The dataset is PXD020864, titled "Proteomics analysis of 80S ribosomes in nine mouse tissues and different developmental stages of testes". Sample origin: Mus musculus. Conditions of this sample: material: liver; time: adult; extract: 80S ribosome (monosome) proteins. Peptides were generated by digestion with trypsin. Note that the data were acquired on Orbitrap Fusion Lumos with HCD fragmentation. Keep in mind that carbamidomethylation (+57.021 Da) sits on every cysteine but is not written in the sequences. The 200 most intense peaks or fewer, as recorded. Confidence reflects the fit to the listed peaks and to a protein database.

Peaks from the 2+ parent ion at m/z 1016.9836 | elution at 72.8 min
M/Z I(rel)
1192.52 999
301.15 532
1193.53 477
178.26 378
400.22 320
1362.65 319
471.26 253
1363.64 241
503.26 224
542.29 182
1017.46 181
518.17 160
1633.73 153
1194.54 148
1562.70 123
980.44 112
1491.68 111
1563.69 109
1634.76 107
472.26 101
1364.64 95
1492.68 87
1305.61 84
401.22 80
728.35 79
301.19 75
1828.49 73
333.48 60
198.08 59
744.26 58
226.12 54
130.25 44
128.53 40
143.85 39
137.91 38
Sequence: (carb)-SLGVAAEGLPDQYADGEAAR
Estimated confidence: 0.40
Alternatives: none
Measured neutral mass: 2031.953 Da
Identified fragments: y11 (1192.52); b3 (301.15); y11+i (1193.53); b4 (400.22); y13 (1362.65); b5 (471.26); y13+i (1363.64); y5 (503.26); b6 (542.29); y16 (1633.73); y11+2i (1194.54); y15 (1562.70); y9 (980.44); y14 (1491.68); y15+i (1563.69); b5+i (472.26); y13+2i (1364.64); y14+i (1492.68); y12 (1305.61); b4+i (401.22); b8 (728.35); b2-18 (226.12)